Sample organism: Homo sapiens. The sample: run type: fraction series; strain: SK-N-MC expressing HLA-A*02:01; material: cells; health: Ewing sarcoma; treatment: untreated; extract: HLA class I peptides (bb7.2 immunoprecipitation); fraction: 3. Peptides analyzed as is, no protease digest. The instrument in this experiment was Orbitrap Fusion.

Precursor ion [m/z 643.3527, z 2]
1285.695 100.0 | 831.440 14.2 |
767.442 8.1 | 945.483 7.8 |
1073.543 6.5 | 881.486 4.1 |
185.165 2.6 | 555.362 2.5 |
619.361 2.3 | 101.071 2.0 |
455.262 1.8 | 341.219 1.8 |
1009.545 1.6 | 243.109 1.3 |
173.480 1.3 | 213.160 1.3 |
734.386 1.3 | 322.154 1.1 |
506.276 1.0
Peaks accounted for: 101.071 = immonium Q, 185.165 = a2, 213.160 = b2, 322.154 = y2, 341.219 = b3, 455.262 = b4, 506.276 = y4, 555.362 = y5-CH4SO, 619.361 = y5, 734.386 = y6, 767.442 = y7-CH4SO, 831.440 = y7, 881.486 = y8-CH4SO, 945.483 = y8, 1009.545 = y9-CH4SO, 1073.543 = y9, 1285.695 = precursor
Match: VLQNPDLALRM(ox)
How sure: confident
Molecular formula: C55H96N16O17S
Monoisotopic mass: 1284.6860 Da
Cleavages seen: 7 of 10
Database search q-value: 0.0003
Organism: Homo sapiens
Measured neutral mass: 1284.691 Da
Order not shown by the fragments: V1-L2, A8-L9, R10-M11